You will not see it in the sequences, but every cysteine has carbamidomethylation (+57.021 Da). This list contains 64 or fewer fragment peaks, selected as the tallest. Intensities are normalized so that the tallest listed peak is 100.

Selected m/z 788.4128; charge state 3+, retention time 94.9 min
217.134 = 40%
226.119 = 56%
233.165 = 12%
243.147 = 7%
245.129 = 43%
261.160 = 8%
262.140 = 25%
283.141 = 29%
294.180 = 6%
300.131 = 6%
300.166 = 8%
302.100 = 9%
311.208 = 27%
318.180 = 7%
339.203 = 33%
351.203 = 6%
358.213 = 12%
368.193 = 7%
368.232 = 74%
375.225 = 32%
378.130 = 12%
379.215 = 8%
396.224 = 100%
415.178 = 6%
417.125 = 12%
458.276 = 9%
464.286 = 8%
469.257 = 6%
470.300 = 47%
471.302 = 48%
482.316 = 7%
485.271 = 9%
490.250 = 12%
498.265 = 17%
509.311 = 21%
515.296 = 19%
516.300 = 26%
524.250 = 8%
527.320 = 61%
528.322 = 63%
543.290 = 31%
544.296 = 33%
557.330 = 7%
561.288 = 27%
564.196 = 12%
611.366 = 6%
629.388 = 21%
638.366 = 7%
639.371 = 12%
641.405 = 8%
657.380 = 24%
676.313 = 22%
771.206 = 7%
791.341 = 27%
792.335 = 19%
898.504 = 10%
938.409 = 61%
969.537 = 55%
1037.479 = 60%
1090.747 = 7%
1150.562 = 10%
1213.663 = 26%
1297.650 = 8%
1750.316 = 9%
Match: KVSLELGGNAPFIVFDDADLDK
Est. probability: 0.99
Modified residues: none
Chemical formula: C107H167N25O35
Matched intensity: 32%
Backbone bonds with an ion: 12 of 21
Stretches of unproven order: K1-E5, L6-N9, P11-F12, D21-K22
What each peak is: y(8) = 938.409, y(9) = 1037.479, b(10) = 969.537, y(3) = 375.225, internal NAP = 283.141, y(7) = 791.341, y(5) = 561.288, b(12) = 1213.663, y(2) = 262.140, y(6) = 676.313, internal DDAD = 417.125, internal PFI = 358.213, internal FDD = 378.130, y(4) = 490.250, b(9) = 898.504, y(10) = 1150.562, internal DDA = 302.100, b(10)^2+ = 485.271, b(5) = 557.330, internal GGNA = 300.131

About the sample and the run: Experimental condition: organism: Escherichia coli prey with Bdellovibrio bacteriovorus predator; strain: B. bacteriovorus HD100 Δbd0875 on E. coli S17-1; material: empty bdelloplasts enriched by Percoll gradient; genotype: predator deletion of bd0875 (MIDAS adhesin). Peptides were produced with trypsin as the protease. Run on Q Exactive, fragmented with HCD.